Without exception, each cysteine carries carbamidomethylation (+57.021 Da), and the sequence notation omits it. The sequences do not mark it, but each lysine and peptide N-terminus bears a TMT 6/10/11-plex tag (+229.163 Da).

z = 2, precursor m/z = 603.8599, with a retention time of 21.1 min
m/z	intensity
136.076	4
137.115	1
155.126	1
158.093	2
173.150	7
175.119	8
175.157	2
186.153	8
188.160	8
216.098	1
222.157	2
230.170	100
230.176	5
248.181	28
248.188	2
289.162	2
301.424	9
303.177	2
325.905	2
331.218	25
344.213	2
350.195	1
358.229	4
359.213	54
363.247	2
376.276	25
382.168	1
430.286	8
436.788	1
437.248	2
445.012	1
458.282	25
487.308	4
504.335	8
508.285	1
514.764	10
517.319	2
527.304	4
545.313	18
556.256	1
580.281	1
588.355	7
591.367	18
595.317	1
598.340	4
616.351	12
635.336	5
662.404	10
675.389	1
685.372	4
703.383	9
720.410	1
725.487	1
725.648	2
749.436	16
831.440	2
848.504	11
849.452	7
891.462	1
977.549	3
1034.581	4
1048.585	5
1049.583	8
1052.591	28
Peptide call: EVSASQK [0.99]
Formula: C46[13C]8H93N11[15N]2O17; Calculated monoisotopic mass: 1205.7021 Da; Matched intensity: 66%; Bond coverage: 6 of 6; Protein: A-kinase anchor protein 12 (Akap12, Q9WTQ5); Position in protein: 1460-1466; Taxon: Mus musculus
Interpreted peaks: internal-SQ = 216.098, intact tag = 230.170, a1 = 331.218, b1 = 359.213, y1 = 376.276, a2 = 430.286, b2 = 458.282, y2-NH3 = 487.308, y2 = 504.335, a3 = 517.319, b3-H2O = 527.304, b3 = 545.313, a4 = 588.355, y3 = 591.367, b4-H2O = 598.340, b4 = 616.351, y4 = 662.404, a5 = 675.389, b5-H2O = 685.372, b5 = 703.383, y5 = 749.436, b6 = 831.440, y6 = 848.504

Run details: Organism: Mus musculus. Experimental condition: run type: fraction series; material: hippocampus; time: 12 months of age; extract: RIPA-insoluble fraction (8 M urea, 2% SDS); tmt mix: wild type and N40K transgenic; fraction: 35. The enzyme used for digestion was trypsin. MS2 spectra: HCD, acquired on Q Exactive HF.